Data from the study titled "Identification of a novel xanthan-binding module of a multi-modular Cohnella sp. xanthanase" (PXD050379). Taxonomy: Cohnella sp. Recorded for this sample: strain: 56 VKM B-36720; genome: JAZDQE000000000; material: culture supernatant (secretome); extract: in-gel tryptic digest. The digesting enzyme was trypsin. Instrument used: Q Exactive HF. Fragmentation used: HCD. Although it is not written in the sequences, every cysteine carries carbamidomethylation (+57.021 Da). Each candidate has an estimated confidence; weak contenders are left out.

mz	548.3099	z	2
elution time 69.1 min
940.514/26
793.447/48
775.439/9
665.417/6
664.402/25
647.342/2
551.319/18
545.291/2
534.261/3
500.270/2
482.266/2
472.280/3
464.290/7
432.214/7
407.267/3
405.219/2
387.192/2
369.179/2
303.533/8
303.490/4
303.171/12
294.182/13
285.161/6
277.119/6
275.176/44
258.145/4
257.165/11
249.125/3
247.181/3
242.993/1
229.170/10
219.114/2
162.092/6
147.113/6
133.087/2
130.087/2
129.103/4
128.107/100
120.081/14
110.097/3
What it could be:
- [+42.0106]-LFELSGLFK | 80%
Neutral mass: 1094.605 Da
Explained peaks: 120.081 -> immonium F; 128.107 -> a1; 129.103 -> y1-H2O; 130.087 -> y1-NH3; 147.113 -> y1; 249.125 -> FE-CO internal; 258.145 -> LSG internal; 275.176 -> a2; 277.119 -> FE internal; 285.161 -> b2-H2O; 294.182 -> y2; 303.171 -> b2; 407.267 -> y3; 432.214 -> b3; 464.290 -> y4; 551.319 -> y5; 664.402 -> y6; 775.439 -> y7-H2O; 793.447 -> y7; 940.514 -> y8